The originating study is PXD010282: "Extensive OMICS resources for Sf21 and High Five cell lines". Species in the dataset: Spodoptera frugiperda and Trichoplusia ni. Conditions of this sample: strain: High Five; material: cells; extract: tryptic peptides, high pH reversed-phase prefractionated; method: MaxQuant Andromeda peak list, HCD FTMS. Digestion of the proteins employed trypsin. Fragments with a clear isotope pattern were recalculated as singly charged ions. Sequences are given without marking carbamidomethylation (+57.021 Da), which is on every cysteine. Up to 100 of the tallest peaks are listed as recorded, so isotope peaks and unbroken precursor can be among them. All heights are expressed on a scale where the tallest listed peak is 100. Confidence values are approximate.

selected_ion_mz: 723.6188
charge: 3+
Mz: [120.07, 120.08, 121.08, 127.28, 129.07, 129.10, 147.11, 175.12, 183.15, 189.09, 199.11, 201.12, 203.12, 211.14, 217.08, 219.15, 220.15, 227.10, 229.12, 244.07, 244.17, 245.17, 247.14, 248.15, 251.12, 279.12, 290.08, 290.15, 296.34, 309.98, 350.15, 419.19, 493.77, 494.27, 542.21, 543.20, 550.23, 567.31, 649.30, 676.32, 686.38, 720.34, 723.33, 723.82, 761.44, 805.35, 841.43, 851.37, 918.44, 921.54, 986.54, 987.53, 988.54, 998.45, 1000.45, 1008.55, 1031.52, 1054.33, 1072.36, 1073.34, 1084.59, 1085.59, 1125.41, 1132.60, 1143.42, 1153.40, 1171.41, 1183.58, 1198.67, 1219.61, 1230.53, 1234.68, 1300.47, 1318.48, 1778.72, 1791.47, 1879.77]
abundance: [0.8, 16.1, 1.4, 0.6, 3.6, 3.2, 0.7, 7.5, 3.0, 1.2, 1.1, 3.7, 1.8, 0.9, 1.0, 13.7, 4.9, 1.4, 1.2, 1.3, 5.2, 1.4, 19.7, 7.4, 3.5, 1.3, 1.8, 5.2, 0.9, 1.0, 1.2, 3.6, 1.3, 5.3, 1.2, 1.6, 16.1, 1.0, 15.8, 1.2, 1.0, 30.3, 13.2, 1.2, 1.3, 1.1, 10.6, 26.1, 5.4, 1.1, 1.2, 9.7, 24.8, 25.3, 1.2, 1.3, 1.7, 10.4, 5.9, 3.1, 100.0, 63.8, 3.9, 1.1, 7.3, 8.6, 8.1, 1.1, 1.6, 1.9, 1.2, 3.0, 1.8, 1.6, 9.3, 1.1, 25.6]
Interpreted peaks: 120.08: immonium F; 121.08: immonium F 13C; 129.07: GA internal; 175.12: y1; 219.15: VF-CO internal; 220.15: VF-CO internal 13C; 247.14: VF internal; 248.15: VF internal 13C; 251.12: FM-CO internal; 279.12: FM internal; 290.08: b2; 290.15: y2; 350.15: FMA internal; 419.19: y3; 550.23: y4; 649.30: y5; 720.34: y6; 851.37: y7; 998.45: y8; 1054.33: b10-H2O; 1143.42: a11; 1153.40: b11-H2O; 1171.41: b11; 1300.47: b12-H2O; 1318.48: b12; 1778.72: y16; 1879.77: y17
Hits: {"ECTGEQCGAGVFMAVMEDR, carrying a sodium ion in place of a proton (+21.982 Da) at an undetermined site": 0.90}